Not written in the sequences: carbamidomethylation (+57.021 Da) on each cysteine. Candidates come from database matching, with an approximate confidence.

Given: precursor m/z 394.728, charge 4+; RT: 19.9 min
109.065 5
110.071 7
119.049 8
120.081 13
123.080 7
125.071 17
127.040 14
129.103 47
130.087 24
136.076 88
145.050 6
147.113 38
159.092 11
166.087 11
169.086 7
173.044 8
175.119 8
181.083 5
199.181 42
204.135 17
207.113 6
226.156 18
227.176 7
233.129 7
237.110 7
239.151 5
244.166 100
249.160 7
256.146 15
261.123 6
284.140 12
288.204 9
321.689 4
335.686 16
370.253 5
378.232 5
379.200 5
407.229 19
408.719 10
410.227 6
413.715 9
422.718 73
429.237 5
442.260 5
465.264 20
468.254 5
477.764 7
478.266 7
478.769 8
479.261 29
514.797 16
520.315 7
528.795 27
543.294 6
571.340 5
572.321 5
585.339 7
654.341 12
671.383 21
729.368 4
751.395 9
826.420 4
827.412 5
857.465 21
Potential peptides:
1) SSN[Deamidated]RRIEIVLYPK (prob. 90%)
Chemical formula: C70H118N20O21 | Matched intensity: 52% | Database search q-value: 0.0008 | Measured neutral mass: 1574.883 Da | Stretches of unproven order: S1-E7
Annotated peaks: [(244.166, "y2"), (136.076, "immonium Y"), (422.718, "b7 2+"), (129.103, "y1-H2O"), (147.113, "y1"), (479.261, "b8 2+"), (528.795, "b9 2+"), (130.087, "y1-NH3"), (407.229, "y3"), (226.156, "y2-H2O"), (413.715, "b7-H2O 2+"), (233.129, "int YP-CO"), (520.315, "y4"), (585.339, "b10 2+"), (261.123, "int YP"), (826.420, "b7-H2O")]

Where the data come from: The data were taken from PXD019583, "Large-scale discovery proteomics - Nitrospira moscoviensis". Sample origin: Nitrospira moscoviensis. The protease here was trypsin. Measured on Q Exactive.